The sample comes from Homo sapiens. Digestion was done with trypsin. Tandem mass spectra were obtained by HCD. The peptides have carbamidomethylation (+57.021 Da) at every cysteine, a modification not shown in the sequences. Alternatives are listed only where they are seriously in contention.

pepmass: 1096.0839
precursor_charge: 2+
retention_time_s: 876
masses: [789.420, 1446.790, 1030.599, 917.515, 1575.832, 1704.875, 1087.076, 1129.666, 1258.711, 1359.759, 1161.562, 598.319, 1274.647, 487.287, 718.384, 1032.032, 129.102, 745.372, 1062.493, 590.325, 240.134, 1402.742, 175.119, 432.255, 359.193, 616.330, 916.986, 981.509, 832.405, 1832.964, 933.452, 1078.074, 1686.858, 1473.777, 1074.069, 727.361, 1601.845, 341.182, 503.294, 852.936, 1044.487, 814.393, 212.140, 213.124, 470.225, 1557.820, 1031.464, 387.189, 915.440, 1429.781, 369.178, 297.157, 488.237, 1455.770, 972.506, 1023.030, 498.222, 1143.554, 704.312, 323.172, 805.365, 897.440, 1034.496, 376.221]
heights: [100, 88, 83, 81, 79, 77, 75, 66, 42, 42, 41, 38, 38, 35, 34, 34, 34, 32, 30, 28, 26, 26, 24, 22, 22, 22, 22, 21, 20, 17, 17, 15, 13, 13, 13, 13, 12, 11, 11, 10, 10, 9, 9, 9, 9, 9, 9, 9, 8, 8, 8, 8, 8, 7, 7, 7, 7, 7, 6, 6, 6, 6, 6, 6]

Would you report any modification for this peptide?
No, there is none to report.

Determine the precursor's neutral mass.
2190.153 Da, where the mass equals 2 times (m/z − 1.00728).

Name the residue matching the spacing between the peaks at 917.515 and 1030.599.
Between the peaks lies a gap of 113.084, matching leucine or isoleucine (L/I), for which the residue mass is 113.084.

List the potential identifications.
{"KTEKEESTEVLKAQSAGTVR": "99%"}

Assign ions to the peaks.
y8: 789.420
y14: 1446.790
y10: 1030.599
y9: 917.515
y15: 1575.832
y16: 1704.875
prec-H2O^2: 1087.076
y11: 1129.666
y12: 1258.711
y13: 1359.759
b10: 1161.562
b5-H2O: 598.319
b11: 1274.647
b4: 487.287
y7: 718.384
y19^2: 1032.032
b6: 745.372
b9: 1062.493
y6: 590.325
b12: 1402.742
y1: 175.119
y4: 432.255
b3: 359.193
b5: 616.330
y17^2: 916.986
y18^2: 981.509
b7: 832.405
y17: 1832.964
b8: 933.452
y16-H2O: 1686.858
b13: 1473.777
b6-H2O: 727.361
b14: 1601.845
b3-H2O: 341.182
y5: 503.294
y16^2: 852.936
b9-H2O: 1044.487
b7-H2O: 814.393
b2-H2O: 212.140
b2-NH3: 213.124
y15-H2O: 1557.820
EKE internal: 387.189
b8-H2O: 915.440
EKE-H2O internal: 369.178
TEKE internal: 488.237
b13-H2O: 1455.770
y18-H2O^2: 972.506
y19-H2O^2: 1023.030
b10-H2O: 1143.554
a9: 1034.496

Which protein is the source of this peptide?
Calpastatin (CAST, P20810), residues 250 to 269.

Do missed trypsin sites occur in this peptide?
The missed-cleavage count is 3, with no cut after K1, K4 and K12.

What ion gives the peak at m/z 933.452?
m/z 933.452, ion b8, the first 8 residues (KTEKEEST), charge 1+.